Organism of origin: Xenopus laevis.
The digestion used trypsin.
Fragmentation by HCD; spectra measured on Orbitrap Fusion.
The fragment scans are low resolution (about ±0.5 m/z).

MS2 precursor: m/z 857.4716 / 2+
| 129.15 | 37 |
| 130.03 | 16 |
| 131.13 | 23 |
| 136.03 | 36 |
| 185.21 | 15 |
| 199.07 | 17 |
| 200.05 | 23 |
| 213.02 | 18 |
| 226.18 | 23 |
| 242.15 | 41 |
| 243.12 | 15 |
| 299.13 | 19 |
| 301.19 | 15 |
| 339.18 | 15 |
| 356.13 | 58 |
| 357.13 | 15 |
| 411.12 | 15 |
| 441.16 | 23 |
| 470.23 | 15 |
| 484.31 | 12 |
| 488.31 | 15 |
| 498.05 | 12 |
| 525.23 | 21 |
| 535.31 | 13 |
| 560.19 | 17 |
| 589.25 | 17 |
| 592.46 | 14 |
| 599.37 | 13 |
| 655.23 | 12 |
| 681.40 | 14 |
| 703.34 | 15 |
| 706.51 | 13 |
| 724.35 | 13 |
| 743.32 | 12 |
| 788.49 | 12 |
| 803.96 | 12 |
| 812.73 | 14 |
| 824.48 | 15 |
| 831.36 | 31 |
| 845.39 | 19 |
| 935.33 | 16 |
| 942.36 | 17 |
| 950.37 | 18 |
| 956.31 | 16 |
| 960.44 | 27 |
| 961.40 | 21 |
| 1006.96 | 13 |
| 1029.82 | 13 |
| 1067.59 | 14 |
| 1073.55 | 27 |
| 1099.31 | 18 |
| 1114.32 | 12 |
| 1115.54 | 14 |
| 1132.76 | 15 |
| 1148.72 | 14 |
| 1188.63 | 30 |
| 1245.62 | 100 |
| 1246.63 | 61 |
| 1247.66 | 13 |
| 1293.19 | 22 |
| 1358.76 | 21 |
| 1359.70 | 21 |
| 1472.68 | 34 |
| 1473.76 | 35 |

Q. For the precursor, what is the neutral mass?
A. Neutral mass: 1712.929 Da; formula: (m/z − 1.00728) × 2.

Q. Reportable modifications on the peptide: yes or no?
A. The answer is no.

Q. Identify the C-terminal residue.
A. Arginine, R.

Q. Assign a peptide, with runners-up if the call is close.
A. LQNIGDLEELTSLLR (very strong)

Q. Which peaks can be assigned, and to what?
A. y4 488.31, y5 589.25, y7 831.36, y8 960.44, y9 1073.55, y10 1188.63, y11 1245.62, y12 1358.76, y13 1472.68, b2 242.15, b3 356.13, y4-H2O 470.23, b3-NH3 339.18, a4 441.16, b3 13C 357.13, y8 13C 961.40, y11 13C 1246.63, y12 13C 1359.70, y13 13C 1473.76

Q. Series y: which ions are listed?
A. y4, y5, y7, y8, y9, y10, y11, y12 and y13.

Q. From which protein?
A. Calponin-homology (CH) domain-containing protein (XELAEV_18010336mg, A0A974DUB4), residues 88 to 102 (not unique: other genes encoding it, 3).

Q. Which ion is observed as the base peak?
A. Assignment for m/z 1245.62: y11, i.e. the last 11 residues (GDLEELTSLLR), charge 1+.